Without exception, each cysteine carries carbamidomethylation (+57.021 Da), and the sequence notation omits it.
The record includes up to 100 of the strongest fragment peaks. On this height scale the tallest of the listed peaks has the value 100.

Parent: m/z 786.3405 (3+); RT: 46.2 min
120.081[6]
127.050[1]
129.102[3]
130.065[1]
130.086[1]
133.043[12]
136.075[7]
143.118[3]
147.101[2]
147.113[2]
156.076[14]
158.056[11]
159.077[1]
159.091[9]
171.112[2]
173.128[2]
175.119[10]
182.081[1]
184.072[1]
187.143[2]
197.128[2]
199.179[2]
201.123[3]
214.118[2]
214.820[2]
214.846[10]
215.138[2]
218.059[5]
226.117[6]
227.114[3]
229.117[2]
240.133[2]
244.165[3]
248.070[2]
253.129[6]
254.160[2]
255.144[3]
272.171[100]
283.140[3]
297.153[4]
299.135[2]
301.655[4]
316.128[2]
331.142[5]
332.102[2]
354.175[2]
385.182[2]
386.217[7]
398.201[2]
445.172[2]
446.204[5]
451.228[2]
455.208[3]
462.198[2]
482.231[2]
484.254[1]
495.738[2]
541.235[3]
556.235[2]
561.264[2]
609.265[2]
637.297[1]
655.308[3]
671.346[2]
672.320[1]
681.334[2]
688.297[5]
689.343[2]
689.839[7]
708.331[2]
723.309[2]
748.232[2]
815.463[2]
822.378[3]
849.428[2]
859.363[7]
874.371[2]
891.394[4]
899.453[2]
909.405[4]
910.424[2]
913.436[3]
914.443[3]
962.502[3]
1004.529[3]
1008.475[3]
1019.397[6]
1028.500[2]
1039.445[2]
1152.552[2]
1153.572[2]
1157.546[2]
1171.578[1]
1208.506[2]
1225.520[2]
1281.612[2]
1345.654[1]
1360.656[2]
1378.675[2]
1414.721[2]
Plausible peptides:
  VPSNYFNSVCGLCGNFN(-17.03)GDPR, 65%
Precursor neutral mass: 2356.000 Da
Identified fragments:
mz,ion
175.119,y1
272.171,y2
541.235,y5
688.297,y6
859.363,y8
1019.397,y9
197.128,b2
398.201,b4
561.264,b5
708.331,b6
822.378,b7
909.405,b8
1008.475,b9
1225.520,b11
254.160,y2-H2O
255.144,y2-NH3
891.394,b8-H2O
1208.506,b11-NH3
143.118,int(GL-CO)
171.112,int(GL)
218.059,int(CG)
299.135,int(PSN)
331.142,int(CGL)
332.102,int(CGN)
462.198,int(PSNY)
609.265,int(PSNYF)
723.309,int(PSNYFN)
120.081,imm. F
133.043,imm. C(cam)
136.075,imm. Y

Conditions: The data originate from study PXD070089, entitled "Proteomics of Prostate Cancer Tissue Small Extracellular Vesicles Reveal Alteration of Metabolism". The biological material was derived from Mus musculus. Recorded for this sample: material: prostate tissue small extracellular vesicles; extract: ultracentrifugation with iodixanol density cushion. Protein digestion was performed with trypsin. Instrument: Q Exactive HF (fragmentation by HCD).